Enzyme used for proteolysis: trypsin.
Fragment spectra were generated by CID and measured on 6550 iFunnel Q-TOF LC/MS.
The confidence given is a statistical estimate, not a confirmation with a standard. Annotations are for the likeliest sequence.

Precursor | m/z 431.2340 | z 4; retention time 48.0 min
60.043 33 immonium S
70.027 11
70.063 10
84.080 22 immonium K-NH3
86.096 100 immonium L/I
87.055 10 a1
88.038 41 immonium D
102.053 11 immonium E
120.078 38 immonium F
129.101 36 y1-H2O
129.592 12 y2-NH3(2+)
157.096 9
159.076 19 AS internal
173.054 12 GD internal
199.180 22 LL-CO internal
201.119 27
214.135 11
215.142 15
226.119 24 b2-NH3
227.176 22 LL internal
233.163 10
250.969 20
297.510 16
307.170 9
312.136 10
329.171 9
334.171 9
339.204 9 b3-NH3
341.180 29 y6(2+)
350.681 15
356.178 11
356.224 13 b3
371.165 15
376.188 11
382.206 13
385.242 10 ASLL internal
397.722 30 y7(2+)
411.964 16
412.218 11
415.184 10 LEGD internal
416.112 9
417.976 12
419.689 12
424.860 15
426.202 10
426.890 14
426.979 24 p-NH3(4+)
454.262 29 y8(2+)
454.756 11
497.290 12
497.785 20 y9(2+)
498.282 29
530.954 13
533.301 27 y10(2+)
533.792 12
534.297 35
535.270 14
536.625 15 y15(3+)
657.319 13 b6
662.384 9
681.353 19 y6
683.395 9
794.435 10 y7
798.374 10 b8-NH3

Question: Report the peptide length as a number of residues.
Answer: Residue count: 16.

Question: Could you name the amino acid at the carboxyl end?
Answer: K, that is, lysine.

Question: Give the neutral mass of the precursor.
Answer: The calculation (m/z − 1.00728) × 4 returns 1720.907 Da.

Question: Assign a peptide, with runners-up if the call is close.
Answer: NKLEGDASLLFGSDKK (prob. 0.99)

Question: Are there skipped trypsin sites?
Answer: Number missed: 2, directly after K2 and K15.